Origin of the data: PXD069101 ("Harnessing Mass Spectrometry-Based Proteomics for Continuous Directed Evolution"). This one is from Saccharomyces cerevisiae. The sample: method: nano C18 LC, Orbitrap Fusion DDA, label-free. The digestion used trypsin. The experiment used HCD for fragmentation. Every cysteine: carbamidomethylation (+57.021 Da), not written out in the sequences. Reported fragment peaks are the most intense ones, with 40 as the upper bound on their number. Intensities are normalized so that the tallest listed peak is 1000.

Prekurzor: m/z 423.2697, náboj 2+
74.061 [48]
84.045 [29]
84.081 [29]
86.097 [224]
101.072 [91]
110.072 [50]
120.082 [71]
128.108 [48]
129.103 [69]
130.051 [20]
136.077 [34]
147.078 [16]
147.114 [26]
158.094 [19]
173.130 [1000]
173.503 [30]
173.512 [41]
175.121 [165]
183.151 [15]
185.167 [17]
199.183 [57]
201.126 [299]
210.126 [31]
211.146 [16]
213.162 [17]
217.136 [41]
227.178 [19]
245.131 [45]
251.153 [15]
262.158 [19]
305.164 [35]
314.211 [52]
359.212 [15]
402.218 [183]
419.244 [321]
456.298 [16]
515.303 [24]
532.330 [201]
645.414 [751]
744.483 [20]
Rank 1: TVLLPFR [99%]
Modified residues: none; Molecular formula: C41H68N10O9; Monoisotopic mass: 844.5171 Da; Error: +9.2 ppm; Share of listed intensity explained: 86%; Bonds covered: 5 of 6; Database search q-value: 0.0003; Protein: Sideroflexin FSF1 (FSF1, Q12029); Organism: Saccharomyces cerevisiae; Precursor neutral mass: 844.525 Da; Residues whose order the peaks leave open: P5-F6
Annotation: 74.061 is a1, 86.097 is imm(L/I), 120.082 is imm(F), 158.094 is y1-NH3, 173.130 is a2, 175.121 is y1, 183.151 is LP-CO internal, 185.167 is VL-CO internal, 199.183 is LL-CO internal, 201.126 is b2, 211.146 is LP internal, 213.162 is VL internal, 217.136 is PF-CO internal, 227.178 is LL internal, 245.131 is PF internal, 305.164 is y2-NH3, 314.211 is b3, 402.218 is y3-NH3, 419.244 is y3, 515.303 is y4-NH3, 532.330 is y4, 645.414 is y5, 744.483 is y6